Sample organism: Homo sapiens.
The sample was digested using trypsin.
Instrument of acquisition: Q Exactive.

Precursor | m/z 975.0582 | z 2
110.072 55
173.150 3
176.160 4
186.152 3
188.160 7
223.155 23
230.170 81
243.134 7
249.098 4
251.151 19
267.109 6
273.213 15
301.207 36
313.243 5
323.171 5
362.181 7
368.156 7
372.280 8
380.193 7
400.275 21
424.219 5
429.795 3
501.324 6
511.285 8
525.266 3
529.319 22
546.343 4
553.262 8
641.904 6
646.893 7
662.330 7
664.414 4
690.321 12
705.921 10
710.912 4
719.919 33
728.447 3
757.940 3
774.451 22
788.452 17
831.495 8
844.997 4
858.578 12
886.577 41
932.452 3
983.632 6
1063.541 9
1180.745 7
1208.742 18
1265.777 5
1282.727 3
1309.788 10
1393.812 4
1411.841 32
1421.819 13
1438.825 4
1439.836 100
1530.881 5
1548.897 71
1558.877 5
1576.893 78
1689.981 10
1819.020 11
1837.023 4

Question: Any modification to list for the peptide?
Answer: Yes, modified as follows: a TMT 6/10/11-plex tag on the N-terminus and a TMT 6/10/11-plex tag on K4.

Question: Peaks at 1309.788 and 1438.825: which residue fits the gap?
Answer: Subtraction gives 129.037, which matches the residue mass of glutamate (E) (129.043).

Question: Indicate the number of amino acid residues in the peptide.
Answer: 13 residues long.

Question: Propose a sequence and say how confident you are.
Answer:
1. [TMT6plex]-AVEK[TMT6plex]PPQTEHIEL: 0.99

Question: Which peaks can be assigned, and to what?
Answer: 110.072 (H immonium), 230.170 (whole tag), 243.134 (y2-H2O), 273.213 (a1), 301.207 (b1), 323.171 (PPQ internal), 362.181 (EHI-H2O internal), 368.156 (TEH internal), 372.280 (a2), 380.193 (EHI internal), 400.275 (b2), 424.219 (PPQT internal), 501.324 (a3), 511.285 (y4), 529.319 (b3), 553.262 (PPQTE internal), 690.321 (PPQTEH internal), 719.919 (b9++), 788.452 (b10++), 844.997 (b11++), 858.578 (a4), 886.577 (b4), 983.632 (b5), 1063.541 (y9), 1180.745 (a7), 1208.742 (b7), 1309.788 (b8), 1438.825 (b9), 1558.877 (b10-NH3)

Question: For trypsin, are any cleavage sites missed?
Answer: No, none.

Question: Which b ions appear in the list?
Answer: b1, b2, b3, b4, b5, b7, b8, b9, b10 and b11.

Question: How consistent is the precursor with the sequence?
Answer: The computed m/z is 975.0590; the error is therefore -0.9 ppm.